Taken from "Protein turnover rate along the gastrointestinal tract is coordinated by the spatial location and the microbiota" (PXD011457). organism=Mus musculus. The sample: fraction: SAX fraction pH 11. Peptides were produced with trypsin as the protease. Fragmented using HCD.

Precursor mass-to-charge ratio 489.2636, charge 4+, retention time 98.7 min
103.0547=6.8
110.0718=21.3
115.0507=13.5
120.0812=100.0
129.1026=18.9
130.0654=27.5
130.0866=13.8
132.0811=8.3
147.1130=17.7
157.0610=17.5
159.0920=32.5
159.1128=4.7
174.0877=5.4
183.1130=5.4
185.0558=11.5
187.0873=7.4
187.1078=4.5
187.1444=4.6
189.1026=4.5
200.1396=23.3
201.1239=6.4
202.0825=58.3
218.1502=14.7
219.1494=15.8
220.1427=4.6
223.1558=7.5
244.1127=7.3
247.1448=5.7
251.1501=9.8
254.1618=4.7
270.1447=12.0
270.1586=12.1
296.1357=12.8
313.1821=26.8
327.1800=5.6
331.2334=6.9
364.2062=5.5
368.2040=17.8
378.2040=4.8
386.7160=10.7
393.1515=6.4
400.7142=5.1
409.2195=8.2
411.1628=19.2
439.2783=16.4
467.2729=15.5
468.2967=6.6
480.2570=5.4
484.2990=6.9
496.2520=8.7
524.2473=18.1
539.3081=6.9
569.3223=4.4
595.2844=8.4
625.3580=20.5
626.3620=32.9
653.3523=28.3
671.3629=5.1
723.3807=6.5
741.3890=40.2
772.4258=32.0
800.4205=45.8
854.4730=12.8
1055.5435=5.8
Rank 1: GGPRVWFVSNIDGTHIAK
ID confidence: very strong
Modified residues: none
Molecular formula: C89H136N26O24
Calculated monoisotopic mass: 1953.0221 Da
Precursor mass error: +1.6 ppm
Backbone bonds with an ion: 13 of 17
Measured neutral mass: 1953.025 Da
Peak assignments: H immonium at 110.0718; b2+ at 115.0507; F immonium at 120.0812; y1-H2O+ at 129.1026; y1-NH3+ at 130.0866; y1+ at 147.1130; W immonium at 159.0920; internal VS-CO at 159.1128; internal SN-CO at 174.0877; internal VS at 187.1078; y2-H2O+ at 200.1396; y2-NH3+ at 201.1239; internal SN at 202.0825; y2+ at 218.1502; internal FV-CO at 219.1494; internal HI-CO at 223.1558; internal FV at 247.1448; internal HI at 251.1501; internal PR at 254.1618; internal GTH at 296.1357; b6++ at 327.1800; y3+ at 331.2334; b4+ at 368.2040; b7++ at 400.7142; internal GTHI at 409.2195; internal DGTH at 411.1628; a5+ at 439.2783; b5+ at 467.2729; y4+ at 468.2967; internal PRVW at 539.3081; a6+ at 625.3580; y6+ at 626.3620; b6+ at 653.3523; y7-H2O+ at 723.3807; y7+ at 741.3890; a7+ at 772.4258; b7+ at 800.4205; y8+ at 854.4730; y10+ at 1055.5435